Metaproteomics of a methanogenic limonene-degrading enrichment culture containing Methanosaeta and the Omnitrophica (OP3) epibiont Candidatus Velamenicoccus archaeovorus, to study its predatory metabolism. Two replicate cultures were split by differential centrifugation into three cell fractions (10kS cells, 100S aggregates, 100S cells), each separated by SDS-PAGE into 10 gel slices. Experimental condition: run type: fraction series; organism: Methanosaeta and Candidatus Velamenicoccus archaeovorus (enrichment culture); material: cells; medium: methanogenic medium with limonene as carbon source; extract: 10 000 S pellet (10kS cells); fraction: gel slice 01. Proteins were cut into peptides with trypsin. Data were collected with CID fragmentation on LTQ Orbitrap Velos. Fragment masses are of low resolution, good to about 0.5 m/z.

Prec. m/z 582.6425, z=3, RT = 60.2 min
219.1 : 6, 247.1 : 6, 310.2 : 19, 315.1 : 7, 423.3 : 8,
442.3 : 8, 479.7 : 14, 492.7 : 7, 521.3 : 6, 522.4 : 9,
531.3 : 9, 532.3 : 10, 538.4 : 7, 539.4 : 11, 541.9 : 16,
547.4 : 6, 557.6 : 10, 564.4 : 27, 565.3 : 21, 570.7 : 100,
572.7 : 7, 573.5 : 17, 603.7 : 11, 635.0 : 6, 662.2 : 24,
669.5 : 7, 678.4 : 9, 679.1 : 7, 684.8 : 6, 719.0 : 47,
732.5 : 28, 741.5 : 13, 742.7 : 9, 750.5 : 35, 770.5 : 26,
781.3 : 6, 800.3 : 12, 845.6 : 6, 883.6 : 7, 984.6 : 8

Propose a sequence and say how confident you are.
FVGGVNTSTITM(+15.99)VLYK - 99%

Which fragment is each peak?
219.1 a(2); 247.1 b(2); 310.2 y(2); 423.3 y(3); 479.7 b(10)-H2O^2; 492.7 y(8)^2; 522.4 y(4); 539.4 b(11)^2; 635.0 y(11)-H2O^2; 662.2 b(13)^2; 669.5 y(5); 719.0 b(14)^2; 741.5 y(14)-H2O^2; 750.5 y(14)^2; 770.5 y(6); 800.3 y(15)^2 or b(15)^2; 883.6 y(7); 984.6 y(8)

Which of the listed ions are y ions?
y2, y3, y4, y5, y6, y7, y8 and y14.

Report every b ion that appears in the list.
b2, b11, b13 and b14.

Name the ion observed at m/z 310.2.
The ion observed at m/z 310.2 is y(2). It represents the last 2 residues (YK), charge 1+.